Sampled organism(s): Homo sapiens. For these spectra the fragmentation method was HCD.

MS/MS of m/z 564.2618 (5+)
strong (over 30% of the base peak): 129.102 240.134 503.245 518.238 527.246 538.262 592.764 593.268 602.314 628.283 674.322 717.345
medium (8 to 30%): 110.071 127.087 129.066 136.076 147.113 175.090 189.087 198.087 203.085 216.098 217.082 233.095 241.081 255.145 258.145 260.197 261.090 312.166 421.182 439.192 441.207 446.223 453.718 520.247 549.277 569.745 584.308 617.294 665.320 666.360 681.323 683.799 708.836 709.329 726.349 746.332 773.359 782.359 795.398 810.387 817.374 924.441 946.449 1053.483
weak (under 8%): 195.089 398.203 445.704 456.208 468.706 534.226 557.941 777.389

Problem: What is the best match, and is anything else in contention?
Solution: KTSEGVTNEKGTDSQAMEEEKPEGHV
Reliability: very high, 99%

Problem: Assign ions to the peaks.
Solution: 110.071 immonium H | 175.090 int. AM-CO | 189.087 int. TS | 195.089 int. GH | 198.087 int. TN-H2O | 203.085 int. AM | 216.098 int. TN | 217.082 int. SE | 233.095 int. ME-CO | 240.134 int. EK-H2O | 255.145 y2 | 258.145 int. EK | 261.090 int. ME | 312.166 y3 | 398.203 y7++ | 421.182 int. PEGH | 441.207 y4 | 446.223 b4 | 453.718 y8-H2O++ | 503.245 b5 | 518.238 y9-H2O++ | 520.247 y5-H2O | 527.246 y9++ | 538.262 y5 | 584.308 b6-H2O | 592.764 y10++ | 593.268 y10++ M+1 | 602.314 b6 | 628.283 y11++ | 665.320 b13-H2O++ | 666.360 y6 | 674.322 b13++ | 683.799 y12-NH3++ | 708.836 b14-H2O++ | 709.329 b14-NH3++ | 773.359 b15-NH3++ | 777.389 y7-H2O | 795.398 y7 | 924.441 y8 | 946.449 b9 | 1053.483 y9

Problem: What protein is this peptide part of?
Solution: Peptidyl-prolyl cis-trans isomerase FKBP5 (FKBP5, Q13451), residues 432 to 457.

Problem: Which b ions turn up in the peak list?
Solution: b4, b5, b6, b9 and b13.

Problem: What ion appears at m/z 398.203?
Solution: m/z 398.203, ion y7++, the last 7 residues (EKPEGHV), charge 2+.

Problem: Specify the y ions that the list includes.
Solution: y2, y3, y4, y5, y6, y7, y8, y9, y10 and y11.